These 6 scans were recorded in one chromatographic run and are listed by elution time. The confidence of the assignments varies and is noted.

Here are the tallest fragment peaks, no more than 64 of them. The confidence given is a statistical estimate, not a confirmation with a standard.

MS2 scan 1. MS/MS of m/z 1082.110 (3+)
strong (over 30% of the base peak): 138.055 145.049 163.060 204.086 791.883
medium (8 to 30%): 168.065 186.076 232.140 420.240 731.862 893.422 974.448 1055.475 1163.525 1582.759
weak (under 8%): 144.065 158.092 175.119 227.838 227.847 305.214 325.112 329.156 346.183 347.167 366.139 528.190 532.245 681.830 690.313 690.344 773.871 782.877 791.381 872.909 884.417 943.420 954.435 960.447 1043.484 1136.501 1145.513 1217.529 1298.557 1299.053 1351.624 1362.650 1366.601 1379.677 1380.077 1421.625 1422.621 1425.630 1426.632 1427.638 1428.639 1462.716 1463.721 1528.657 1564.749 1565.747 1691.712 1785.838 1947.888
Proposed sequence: no confident match
Neutral mass: 3243.308 Da

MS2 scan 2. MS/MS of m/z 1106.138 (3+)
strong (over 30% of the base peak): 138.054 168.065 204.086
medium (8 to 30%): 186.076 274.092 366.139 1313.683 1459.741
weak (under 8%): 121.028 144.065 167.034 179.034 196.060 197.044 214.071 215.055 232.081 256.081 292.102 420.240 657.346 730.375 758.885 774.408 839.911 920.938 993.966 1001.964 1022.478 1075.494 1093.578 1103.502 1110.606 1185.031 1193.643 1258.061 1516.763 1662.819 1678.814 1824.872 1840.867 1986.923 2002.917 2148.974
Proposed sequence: unknown
Neutral mass: 3315.392 Da

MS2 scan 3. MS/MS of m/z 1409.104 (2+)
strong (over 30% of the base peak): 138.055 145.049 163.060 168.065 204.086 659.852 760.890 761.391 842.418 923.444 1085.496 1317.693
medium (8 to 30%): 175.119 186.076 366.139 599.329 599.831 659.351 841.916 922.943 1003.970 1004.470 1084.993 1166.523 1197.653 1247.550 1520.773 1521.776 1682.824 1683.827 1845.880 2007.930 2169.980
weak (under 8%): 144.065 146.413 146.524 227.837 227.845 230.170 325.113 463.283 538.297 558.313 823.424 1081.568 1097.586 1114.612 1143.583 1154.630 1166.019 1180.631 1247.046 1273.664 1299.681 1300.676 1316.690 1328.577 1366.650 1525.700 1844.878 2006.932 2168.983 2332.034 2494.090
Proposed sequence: [TMTpro]-GTN[Glycan:HexNAc2Hex8]YTVR - fairly confident
Bonds covered: 3 of 6; Neutral mass: 2816.193 Da
Explained peaks: 175.119 -> y1, 538.297 -> y4, 463.283 -> b2, 823.424 -> b5-H2O, 138.055 -> HexNAc fragment oxonium, 144.065 -> HexNAc fragment oxonium, 168.065 -> HexNAc-2H2O oxonium, 186.076 -> HexNAc-H2O oxonium, 204.086 -> HexNAc oxonium, 366.139 -> HexHexNAc oxonium, 659.351 -> Y1^2, 760.890 -> Y2^2, 841.916 -> Y3^2, 922.943 -> Y4^2, 1003.970 -> Y5^2, 1114.612 -> Y0, 1317.693 -> Y1, 1520.773 -> Y2, 1682.824 -> Y3, 1844.878 -> Y4, 2006.932 -> Y5, 659.852 -> Y1^2 isotope, 761.391 -> Y2^2 isotope, 842.418 -> Y3^2 isotope, 923.444 -> Y4^2 isotope, 1521.776 -> Y2 isotope, 1683.827 -> Y3 isotope, 1845.880 -> Y4 isotope, 2007.930 -> Y5 isotope

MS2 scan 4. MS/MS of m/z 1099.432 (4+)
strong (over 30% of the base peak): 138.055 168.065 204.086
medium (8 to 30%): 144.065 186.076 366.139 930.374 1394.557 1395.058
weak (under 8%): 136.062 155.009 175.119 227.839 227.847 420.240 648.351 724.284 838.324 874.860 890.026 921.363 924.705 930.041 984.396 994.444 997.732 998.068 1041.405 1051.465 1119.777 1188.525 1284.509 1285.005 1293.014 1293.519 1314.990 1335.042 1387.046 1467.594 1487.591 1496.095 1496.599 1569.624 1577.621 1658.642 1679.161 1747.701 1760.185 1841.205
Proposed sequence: [TMTpro]-DVEC[Carbamidomethyl]GEGHFC[Carbamidomethyl]HDN[Glycan:HexNAc5Hex4Fuc1]QTC[Carbamidomethyl]C[Carbamidomethyl]R - fairly confident
Bonds covered: 8 of 17; Neutral mass: 4393.699 Da
Explained peaks: 175.119 -> y1, 724.284 -> y5, 838.324 -> y6, 420.240 -> b1, 648.351 -> b3, 994.444 -> b6, 1051.465 -> b7, 1188.525 -> b8, 1747.701 -> b12, 138.055 -> HexNAc fragment oxonium, 144.065 -> HexNAc fragment oxonium, 168.065 -> HexNAc-2H2O oxonium, 186.076 -> HexNAc-H2O oxonium, 204.086 -> HexNAc oxonium, 366.139 -> HexHexNAc oxonium, 930.041 -> Y1^3, 997.732 -> Y2^3, 1293.014 -> Y0^2, 1394.557 -> Y1^2, 1467.594 -> Y1+Fuc^2, 1496.095 -> Y2^2, 998.068 -> Y2^3 isotope, 1293.519 -> Y0^2 isotope, 1395.058 -> Y1^2 isotope, 1496.599 -> Y2^2 isotope

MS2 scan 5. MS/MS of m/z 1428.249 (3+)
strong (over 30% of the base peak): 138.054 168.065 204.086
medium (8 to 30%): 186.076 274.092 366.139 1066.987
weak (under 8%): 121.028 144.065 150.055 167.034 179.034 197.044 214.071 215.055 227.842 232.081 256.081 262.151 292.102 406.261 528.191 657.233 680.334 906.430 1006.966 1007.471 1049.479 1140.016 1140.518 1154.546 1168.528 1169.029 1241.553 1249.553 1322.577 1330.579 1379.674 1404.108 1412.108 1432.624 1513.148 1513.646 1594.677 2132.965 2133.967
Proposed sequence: [TMTpro]-TC[Carbamidomethyl]NPETFPSSN[Glycan:HexNAc4Hex5Fuc1NeuAc2]ESR picked at isotope +2 - fairly confident
Bonds covered: 6 of 13; Neutral mass: 4281.725 Da (M+2 peak)
Explained peaks: 262.151 -> y2, 406.261 -> b1, 680.334 -> b3, 906.430 -> b5, 1007.471 -> b6, 1154.546 -> b7, 138.054 -> HexNAc fragment oxonium, 144.065 -> HexNAc fragment oxonium, 168.065 -> HexNAc-2H2O oxonium, 186.076 -> HexNAc-H2O oxonium, 204.086 -> HexNAc oxonium, 274.092 -> NeuAc-H2O oxonium, 292.102 -> NeuAc oxonium, 366.139 -> HexHexNAc oxonium, 528.191 -> Hex2HexNAc oxonium, 657.233 -> HexHexNAcNeuAc oxonium, 1066.987 -> Y1^2, 1140.016 -> Y1+Fuc^2, 1168.528 -> Y2^2, 1241.553 -> Y2+Fuc^2, 1249.553 -> Y3^2, 1330.579 -> Y4^2, 2132.965 -> Y1, 1140.518 -> Y1+Fuc^2 isotope, 1169.029 -> Y2^2 isotope, 2133.967 -> Y1 isotope

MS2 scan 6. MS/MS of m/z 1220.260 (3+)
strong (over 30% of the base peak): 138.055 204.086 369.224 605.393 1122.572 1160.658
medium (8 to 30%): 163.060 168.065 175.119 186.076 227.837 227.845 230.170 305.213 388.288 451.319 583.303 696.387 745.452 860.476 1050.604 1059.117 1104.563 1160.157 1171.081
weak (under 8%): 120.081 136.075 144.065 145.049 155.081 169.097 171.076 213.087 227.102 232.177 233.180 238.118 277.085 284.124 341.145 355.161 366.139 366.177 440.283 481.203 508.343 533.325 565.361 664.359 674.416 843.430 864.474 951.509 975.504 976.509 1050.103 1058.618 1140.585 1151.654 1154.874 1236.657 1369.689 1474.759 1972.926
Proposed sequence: [TMTpro]-YDLPASINFILN[Glycan:HexNAc2Hex7]K[TMTpro] picked at isotope +2 - fairly confident
Bonds covered: 6 of 12; Neutral mass: 3657.758 Da (M+2 peak)
Explained peaks: 451.319 -> y1, 565.361 -> y2, 583.303 -> b2, 696.387 -> b3, 864.474 -> b5, 951.509 -> b6, 440.283 -> a1, 138.055 -> HexNAc fragment oxonium, 144.065 -> HexNAc fragment oxonium, 168.065 -> HexNAc-2H2O oxonium, 186.076 -> HexNAc-H2O oxonium, 204.086 -> HexNAc oxonium, 366.139 -> HexHexNAc oxonium, 1058.618 -> Y0^2, 1160.157 -> Y1^2, 120.081 -> Imm-F, 136.075 -> Imm-Y, 305.213 -> cleaved tag, 1059.117 -> Y0^2 isotope, 1160.658 -> Y1^2 isotope

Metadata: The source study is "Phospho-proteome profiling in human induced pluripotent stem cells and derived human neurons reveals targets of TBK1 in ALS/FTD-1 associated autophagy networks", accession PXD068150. The sample was taken from Homo sapiens. The sample: method: TMTpro 18-plex, Orbitrap HCD MS2. The digest was prepared with trypsin. Ions fragmented via HCD.